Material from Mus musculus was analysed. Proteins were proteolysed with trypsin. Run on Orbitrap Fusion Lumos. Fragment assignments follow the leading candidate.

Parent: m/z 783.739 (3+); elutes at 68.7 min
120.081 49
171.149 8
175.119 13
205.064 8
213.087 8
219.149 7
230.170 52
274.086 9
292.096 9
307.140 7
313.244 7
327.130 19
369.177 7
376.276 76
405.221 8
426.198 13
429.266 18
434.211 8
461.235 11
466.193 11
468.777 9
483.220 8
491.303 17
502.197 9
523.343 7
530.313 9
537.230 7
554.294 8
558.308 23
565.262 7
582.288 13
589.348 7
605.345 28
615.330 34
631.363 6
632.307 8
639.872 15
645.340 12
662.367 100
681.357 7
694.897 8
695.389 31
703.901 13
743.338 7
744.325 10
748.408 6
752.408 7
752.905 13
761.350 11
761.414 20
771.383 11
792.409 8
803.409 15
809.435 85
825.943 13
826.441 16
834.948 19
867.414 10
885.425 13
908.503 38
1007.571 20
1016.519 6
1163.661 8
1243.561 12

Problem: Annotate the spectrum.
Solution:
ion	m/z
y4	662.367
y5	809.435
y1	376.276
cleaved tag	230.170
F immonium	120.081
y6	908.503
y3	605.345
y7	1007.571
internal PDN	327.130
y2	491.303
internal PDNV	426.198
internal PDNVGV	582.288
b12	1243.561
y4-NH3	645.340
b7	761.350
b7-NH3	744.325
b3	292.096
b5-NH3	502.197
b3-H2O	274.086
y5++	405.221
internal PDNVG	483.220
y5-NH3	792.409
y9	1163.661
internal PD	213.087
b6	632.307
b2	205.064
b7-H2O	743.338

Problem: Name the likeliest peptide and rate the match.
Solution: GM[Oxidation]SLNLEPDNVGVVVFGNDK[TMT6plex] (very high, 99%)

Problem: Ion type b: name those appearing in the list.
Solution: b2, b3, b6, b7 and b12.

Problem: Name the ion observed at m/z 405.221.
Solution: m/z 405.221 is assigned as y5++, that is, the last 5 residues (FGNDK), charge 2+.